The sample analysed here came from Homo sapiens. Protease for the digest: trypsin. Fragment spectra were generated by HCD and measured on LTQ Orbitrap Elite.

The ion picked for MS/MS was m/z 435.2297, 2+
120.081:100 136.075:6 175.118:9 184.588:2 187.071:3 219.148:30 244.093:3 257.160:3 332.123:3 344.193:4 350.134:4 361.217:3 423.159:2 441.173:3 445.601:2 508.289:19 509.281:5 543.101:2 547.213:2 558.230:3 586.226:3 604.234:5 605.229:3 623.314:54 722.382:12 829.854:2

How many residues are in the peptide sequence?
The peptide has 7 residues.

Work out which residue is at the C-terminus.
Arginine (R).

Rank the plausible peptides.
FVDFSVR, probability 99%

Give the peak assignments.
120.081 = immonium F; 175.118 = y1; 219.148 = a2; 257.160 = y2-NH3; 332.123 = int(DFS-H2O); 344.193 = y3-NH3; 350.134 = int(DFS); 361.217 = y3; 508.289 = y4; 623.314 = y5; 722.382 = y6

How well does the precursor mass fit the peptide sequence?
m/z calculated: 435.2294. Resulting error: +0.6 ppm.

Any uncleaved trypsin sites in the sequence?
None were missed.